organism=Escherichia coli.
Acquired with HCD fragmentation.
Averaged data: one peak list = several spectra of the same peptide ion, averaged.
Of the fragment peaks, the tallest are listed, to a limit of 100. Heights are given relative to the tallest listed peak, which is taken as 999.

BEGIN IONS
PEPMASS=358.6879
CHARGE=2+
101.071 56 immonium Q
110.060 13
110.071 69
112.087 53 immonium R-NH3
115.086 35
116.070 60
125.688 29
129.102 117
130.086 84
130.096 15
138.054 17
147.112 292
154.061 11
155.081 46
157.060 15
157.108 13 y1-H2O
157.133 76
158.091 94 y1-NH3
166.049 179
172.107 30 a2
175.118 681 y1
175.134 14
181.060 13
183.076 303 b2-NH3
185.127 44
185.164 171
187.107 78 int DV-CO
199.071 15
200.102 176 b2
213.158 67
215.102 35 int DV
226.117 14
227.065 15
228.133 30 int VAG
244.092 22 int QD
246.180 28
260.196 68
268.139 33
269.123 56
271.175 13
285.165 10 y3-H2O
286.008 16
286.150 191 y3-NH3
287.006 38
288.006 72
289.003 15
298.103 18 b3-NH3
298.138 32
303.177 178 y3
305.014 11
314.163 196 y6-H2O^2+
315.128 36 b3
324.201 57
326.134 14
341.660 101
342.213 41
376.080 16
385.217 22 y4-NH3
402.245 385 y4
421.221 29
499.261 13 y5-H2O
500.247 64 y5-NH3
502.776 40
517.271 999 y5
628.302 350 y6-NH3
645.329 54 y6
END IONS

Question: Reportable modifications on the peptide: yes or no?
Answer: None.

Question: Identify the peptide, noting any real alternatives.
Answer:
#1 AQDVAGR (very high, 99%)